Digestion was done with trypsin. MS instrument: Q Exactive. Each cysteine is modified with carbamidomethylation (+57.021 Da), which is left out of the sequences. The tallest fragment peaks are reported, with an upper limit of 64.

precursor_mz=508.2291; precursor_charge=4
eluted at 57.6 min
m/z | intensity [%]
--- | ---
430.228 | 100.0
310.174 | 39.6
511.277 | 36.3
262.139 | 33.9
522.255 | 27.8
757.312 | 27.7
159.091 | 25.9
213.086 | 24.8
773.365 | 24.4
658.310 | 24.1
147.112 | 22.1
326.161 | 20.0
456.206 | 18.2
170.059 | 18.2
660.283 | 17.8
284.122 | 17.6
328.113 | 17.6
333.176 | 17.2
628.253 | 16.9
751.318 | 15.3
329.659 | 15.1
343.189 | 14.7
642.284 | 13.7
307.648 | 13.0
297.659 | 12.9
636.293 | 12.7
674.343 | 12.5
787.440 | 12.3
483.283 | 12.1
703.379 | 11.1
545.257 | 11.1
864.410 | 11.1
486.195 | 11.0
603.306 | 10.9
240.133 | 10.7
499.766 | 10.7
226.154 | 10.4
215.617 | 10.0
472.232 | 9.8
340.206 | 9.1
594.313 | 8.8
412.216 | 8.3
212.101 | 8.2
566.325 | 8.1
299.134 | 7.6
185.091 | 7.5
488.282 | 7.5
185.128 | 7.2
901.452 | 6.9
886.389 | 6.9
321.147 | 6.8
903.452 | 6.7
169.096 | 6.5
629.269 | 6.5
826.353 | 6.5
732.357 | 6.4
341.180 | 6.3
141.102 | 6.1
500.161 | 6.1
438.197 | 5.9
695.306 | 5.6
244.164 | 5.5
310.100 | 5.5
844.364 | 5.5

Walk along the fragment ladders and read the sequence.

Precursor m/z 508.2291, charge 4+, neutral mass 2028.887 Da.

y ions in order from the C-terminus, measured from water plus a proton (19.018):
y1 147.112: +128.094 = K
y2 262.139: +115.027 = D
y3 333.176: +71.037 = A
y4 430.228: +97.052 = P
y5 545.257: +115.029 = D
y6 660.283: +115.026 = D
y7 773.365: +113.082 = L/I
y8 901.452: +128.087 = K
Mass difference, last y ion to MH+: 1128.44 = an unread stretch

b ladder, starting at 1.007 for a proton, read from the N-terminus:
b2 226.154: +225.147 = a gap consistent with K + P
b3 341.180: +115.026 = D
b4 456.206: +115.026 = D
b5 642.284: +186.078 = W
b6 757.312: +115.028 = D

Across the two ladders, b 757.312 to the complement of y 901.452: 372.14 = an unread stretch

What the steps support is [225.147 Da]DDWD[372.14 Da]KLDDPADK; they leave the rest open. Leu and Ile weigh the same, so both are written L.

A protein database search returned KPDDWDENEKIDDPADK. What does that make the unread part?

Gap 225.147 -> KP (225.148)
Gap 372.14 -> ENE (372.128)
Total: 2028.891 Da calculated, 2028.887 Da from the precursor.

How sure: very high, 99%
Labelled peaks:
- y_1+, 147.112
- y_2+, 262.139
- y_3+, 333.176
- y_4+, 430.228
- y_4++, 215.617
- y_5+, 545.257
- y_6+, 660.283
- y_7+, 773.365
- y_8+, 901.452
- b_2+, 226.154
- b_3+, 341.180
- b_4+, 456.206
- b_5+, 642.284
- b_6+, 757.312
- b_10++, 629.269
- y_4-H2O+, 412.216
- b_4-H2O+, 438.197
- int DPA, 284.122
- int PDD, 328.113
- imm(W), 159.091